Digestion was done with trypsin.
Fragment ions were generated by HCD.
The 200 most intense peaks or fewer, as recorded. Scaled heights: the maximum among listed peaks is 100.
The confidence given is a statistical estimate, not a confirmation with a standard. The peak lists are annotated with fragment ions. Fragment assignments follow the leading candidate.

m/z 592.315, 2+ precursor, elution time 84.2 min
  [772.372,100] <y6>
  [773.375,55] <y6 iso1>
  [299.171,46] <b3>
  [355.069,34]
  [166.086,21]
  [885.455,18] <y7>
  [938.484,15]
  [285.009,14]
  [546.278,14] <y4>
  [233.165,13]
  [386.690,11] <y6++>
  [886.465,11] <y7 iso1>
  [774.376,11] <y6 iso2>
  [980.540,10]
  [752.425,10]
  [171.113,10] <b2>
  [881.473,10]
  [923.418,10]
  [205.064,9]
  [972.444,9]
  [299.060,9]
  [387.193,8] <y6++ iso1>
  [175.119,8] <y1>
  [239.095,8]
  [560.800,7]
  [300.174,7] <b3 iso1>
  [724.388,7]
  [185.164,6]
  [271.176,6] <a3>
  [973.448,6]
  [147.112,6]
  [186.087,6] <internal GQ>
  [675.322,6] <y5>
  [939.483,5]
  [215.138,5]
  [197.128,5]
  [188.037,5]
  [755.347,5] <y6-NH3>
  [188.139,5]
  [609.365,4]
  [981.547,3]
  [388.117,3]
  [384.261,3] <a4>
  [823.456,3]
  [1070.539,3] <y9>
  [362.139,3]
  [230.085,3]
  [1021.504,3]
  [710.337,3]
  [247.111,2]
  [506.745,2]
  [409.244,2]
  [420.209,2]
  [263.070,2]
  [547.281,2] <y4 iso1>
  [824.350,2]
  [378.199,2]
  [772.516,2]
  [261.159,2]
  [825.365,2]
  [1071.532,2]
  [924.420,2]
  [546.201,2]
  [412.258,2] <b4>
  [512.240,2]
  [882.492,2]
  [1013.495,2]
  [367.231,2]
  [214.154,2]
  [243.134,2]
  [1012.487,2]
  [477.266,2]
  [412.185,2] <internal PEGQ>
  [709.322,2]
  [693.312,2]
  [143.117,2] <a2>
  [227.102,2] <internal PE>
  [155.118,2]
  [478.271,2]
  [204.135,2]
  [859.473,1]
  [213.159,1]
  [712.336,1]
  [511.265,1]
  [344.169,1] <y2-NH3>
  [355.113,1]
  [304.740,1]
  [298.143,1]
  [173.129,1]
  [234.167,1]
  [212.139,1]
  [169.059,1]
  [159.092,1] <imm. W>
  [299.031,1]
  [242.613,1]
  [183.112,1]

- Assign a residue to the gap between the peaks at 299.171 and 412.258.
  Here the gap is 113.087, a match for leucine or isoleucine (L/I) with its residue mass of 113.084.

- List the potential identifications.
    LGQLPEGQWR: 99%

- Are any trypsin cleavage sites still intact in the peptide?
  No missed cleavages.

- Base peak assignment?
  The identity of the m/z 772.372 peak is y6: the last 6 residues (PEGQWR), charge 1+.

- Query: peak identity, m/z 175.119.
  mz=175.119; ion=y1; description=the last residue (R), charge 1+